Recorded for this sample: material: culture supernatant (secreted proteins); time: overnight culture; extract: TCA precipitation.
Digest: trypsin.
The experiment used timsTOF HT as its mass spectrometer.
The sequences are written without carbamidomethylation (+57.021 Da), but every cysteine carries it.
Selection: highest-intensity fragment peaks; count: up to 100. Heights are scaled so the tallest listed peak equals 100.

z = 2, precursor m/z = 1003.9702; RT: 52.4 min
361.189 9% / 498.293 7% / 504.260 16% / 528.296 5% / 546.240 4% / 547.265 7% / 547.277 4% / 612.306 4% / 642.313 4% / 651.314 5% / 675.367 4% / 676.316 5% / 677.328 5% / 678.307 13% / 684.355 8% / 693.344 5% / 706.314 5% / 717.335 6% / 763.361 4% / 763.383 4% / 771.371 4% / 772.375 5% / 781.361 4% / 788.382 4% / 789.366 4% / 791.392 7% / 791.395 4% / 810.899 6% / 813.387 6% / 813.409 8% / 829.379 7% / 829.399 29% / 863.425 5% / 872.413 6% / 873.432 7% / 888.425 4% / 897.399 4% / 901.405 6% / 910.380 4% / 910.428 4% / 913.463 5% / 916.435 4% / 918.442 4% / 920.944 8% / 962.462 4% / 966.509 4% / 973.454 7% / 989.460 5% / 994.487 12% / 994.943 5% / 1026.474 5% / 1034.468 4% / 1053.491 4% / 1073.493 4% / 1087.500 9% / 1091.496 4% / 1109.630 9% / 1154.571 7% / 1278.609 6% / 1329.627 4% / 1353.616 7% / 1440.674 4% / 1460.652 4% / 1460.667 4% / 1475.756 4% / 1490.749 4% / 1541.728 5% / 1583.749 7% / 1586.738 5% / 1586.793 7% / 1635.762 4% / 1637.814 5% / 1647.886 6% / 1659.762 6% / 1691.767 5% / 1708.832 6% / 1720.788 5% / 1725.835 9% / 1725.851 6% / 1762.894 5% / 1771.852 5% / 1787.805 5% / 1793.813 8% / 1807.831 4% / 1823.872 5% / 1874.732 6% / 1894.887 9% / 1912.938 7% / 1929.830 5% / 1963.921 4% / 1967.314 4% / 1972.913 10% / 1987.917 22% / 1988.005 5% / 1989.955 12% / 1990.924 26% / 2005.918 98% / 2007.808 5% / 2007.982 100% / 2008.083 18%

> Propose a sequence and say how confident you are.
NVFWMLENGSPNNPTMR (high, 99%)

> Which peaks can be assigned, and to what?
mz,ion
361.19,b_3
504.26,y_4
547.27,b_4
678.31,b_5
791.39,b_6
829.40,y_7
897.40,y_15(2+)
916.44,y_8
973.45,y_9
994.94,precursor-H2O(2+)
1034.47,b_8
1073.49,b_9-H2O
1087.50,y_10
1091.50,b_9
1329.63,y_12
1460.67,y_13
1793.81,y_15